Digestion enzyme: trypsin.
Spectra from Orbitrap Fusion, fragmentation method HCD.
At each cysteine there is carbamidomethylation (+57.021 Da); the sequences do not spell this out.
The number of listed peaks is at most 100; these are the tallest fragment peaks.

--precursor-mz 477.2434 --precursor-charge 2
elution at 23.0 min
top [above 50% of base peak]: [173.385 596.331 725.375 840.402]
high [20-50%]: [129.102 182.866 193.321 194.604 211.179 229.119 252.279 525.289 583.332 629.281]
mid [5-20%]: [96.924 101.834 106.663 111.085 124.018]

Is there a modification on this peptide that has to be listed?
The answer is no.

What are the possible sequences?
IDEAGGVHR
Conf.: 0.99

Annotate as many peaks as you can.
{"525.29": "y5", "596.33": "y6", "725.38": "y7", "840.40": "y8", "229.12": "b2"}

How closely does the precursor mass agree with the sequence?
The theoretical m/z is 477.2436, which gives an error of -0.4 ppm.

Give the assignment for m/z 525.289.
What appears at m/z 525.289 is y5, namely the last 5 residues (GGVHR), charge 1+.